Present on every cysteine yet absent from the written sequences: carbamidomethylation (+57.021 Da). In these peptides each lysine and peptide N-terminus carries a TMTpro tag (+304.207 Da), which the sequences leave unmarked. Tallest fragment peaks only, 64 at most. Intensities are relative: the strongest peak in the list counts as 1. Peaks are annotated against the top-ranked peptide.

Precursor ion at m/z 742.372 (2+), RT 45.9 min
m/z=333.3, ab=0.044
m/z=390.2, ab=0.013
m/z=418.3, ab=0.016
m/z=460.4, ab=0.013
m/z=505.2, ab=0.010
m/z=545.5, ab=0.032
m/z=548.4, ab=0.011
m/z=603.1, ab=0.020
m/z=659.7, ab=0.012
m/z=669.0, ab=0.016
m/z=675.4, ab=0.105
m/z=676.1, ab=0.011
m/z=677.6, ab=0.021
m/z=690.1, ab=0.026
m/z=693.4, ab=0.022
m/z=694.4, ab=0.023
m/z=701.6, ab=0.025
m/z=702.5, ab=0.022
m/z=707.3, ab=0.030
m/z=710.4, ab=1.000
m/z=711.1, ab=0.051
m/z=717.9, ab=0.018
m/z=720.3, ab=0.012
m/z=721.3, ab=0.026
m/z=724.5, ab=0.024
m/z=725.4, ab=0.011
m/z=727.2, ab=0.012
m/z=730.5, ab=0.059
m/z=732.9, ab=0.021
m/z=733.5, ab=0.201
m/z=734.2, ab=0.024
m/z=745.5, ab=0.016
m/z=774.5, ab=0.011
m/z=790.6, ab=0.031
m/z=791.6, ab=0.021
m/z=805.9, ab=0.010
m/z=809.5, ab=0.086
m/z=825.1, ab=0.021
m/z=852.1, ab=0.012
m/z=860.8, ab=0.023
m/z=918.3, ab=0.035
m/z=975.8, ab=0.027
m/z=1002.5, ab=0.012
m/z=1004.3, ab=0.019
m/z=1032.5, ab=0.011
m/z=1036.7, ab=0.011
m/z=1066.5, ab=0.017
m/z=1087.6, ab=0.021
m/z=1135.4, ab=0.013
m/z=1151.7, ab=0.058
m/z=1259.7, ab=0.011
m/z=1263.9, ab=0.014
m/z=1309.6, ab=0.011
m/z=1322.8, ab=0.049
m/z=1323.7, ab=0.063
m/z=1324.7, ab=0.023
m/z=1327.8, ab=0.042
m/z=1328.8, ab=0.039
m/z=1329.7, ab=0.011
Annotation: 333.3 (y(3)+ +ASR), 675.4 (y(7)+), 790.6 (y(8)+ +D), 694.4 (b(3)+ +LM(ox)E), 809.5 (b(4)+ +D), 1151.7 (b(8)+), 733.5 (prec-H2O++)
Candidate: LM(ox)EDAGVDASR - confident
Modifications: oxidation on M2; Molecular formula: C54[13C]7H103N15[15N]2O23S; Matched intensity: 21%; Cleavages seen: 3 of 10; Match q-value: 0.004; Observed mass: 1482.729 Da; Order taken from the database: L1-E3, A5-D8, A9-R11

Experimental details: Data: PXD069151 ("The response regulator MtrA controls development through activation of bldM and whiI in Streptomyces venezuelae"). Material from Streptomyces venezuelae was analysed. Conditions of this sample: strain: NRRL B-65442; material: mycelium from agar colonies; time: 5 days; mixed channels: wild type and mtrA deletion, each on MYM agar and R2YE agar; genome: NZ_CP018074.1. Proteins were subjected to digestion with trypsin. Fragmentation was carried out by CID, with Orbitrap Eclipse as the instrument. Low-resolution MS/MS; allow 0.5 m/z on fragment masses.